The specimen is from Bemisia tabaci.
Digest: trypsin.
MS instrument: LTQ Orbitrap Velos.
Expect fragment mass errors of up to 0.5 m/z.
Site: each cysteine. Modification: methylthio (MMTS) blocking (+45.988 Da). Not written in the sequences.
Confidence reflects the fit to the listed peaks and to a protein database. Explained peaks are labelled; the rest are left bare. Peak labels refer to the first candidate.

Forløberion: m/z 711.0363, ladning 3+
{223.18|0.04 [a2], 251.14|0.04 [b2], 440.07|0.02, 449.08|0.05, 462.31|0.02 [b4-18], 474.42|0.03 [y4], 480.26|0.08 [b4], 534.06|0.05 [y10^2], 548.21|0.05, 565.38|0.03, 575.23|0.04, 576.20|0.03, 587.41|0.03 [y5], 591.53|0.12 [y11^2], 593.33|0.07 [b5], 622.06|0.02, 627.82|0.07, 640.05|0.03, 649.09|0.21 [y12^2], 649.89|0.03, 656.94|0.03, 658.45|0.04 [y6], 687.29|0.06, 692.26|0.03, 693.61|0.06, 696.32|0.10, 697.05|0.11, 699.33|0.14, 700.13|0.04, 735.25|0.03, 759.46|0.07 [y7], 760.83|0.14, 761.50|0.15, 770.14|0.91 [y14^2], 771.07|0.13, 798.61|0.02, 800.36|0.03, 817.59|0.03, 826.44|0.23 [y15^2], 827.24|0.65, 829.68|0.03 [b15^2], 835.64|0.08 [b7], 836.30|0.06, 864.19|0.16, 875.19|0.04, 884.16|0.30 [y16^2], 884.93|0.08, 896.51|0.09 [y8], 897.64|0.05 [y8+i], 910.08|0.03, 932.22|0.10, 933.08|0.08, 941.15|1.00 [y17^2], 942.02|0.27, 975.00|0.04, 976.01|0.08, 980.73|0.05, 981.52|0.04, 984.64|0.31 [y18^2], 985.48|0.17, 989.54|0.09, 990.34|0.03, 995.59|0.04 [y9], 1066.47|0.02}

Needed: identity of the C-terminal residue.
Lysine, symbol K.

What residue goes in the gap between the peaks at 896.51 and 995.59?
Gap: 99.08 | Match: valine (V) | Residue mass: 99.07

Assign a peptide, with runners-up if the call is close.
#1 YSNDLELDDAVHTAILTLK (firm, 99%)

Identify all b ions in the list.
b2, b4, b5, b7 and b15.